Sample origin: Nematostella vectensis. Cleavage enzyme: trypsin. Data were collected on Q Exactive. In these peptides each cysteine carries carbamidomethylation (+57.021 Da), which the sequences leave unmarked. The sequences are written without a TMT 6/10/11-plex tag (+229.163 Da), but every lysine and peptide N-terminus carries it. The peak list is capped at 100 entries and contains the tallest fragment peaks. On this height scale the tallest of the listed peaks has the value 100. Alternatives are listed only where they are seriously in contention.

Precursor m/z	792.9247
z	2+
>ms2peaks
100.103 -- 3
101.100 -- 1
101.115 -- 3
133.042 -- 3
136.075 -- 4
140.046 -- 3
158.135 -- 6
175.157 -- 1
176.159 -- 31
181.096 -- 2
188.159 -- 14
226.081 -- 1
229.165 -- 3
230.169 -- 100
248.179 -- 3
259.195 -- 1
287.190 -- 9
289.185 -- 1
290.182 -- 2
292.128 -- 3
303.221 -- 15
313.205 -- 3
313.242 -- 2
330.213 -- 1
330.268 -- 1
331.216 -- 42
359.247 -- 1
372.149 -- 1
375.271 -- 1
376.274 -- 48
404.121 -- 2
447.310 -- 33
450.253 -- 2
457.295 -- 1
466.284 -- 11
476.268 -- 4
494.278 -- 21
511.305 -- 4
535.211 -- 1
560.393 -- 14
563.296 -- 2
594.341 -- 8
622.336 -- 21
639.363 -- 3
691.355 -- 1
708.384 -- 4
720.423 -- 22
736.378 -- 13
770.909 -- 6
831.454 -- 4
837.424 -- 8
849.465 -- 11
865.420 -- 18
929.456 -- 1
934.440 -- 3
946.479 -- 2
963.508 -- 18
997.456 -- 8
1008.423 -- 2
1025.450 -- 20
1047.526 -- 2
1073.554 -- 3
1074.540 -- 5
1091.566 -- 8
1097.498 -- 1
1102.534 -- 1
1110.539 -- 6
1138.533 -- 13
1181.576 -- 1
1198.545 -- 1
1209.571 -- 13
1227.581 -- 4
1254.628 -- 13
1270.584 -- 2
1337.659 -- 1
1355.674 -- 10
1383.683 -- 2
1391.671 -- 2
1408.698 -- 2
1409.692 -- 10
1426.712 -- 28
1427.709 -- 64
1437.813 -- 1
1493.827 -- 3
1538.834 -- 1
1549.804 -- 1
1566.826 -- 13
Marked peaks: {"C(cam) immonium": 133.042, "Y immonium": 136.075, "intact tag": 230.169, "YQ internal": 292.128, "a1": 303.221, "b1": 331.216, "y1-NH3": 359.247, "QNE internal": 372.149, "y1": 376.274, "NEC internal": 404.121, "y2": 447.310, "a2": 466.284, "b2-H2O": 476.268, "b2": 494.278, "YQNE internal": 535.211, "y3": 560.393, "a3": 594.341, "b3": 622.336, "a4": 708.384, "y4": 720.423, "b4": 736.378, "y5-H2O": 831.454, "a5": 837.424, "y5": 849.465, "b5": 865.420, "y6-NH3": 946.479, "y6": 963.508, "a6": 997.456, "b6-NH3": 1008.423, "b6": 1025.450, "y7-H2O": 1073.554, "y7-NH3": 1074.540, "y7": 1091.566, "a7": 1110.539, "b7": 1138.533, "a8": 1181.576, "b8": 1209.571, "y8": 1254.628}
Rank 1: TYQNECLAK
Est. probability: 0.99
Modified residues: only the fixed ones; Elemental formula: C63[13C]8H115N15[15N]2O21S; Precursor mass error: -2.2 ppm; Matched intensity: 66%; Cleavages seen: 8 of 8; From protein: Kazal-like domain-containing protein (NEMVEDRAFT_v1g107573, A7S7E5); Residues: 634-642; Taxon: Nematostella vectensis; Precursor neutral mass: 1583.835 Da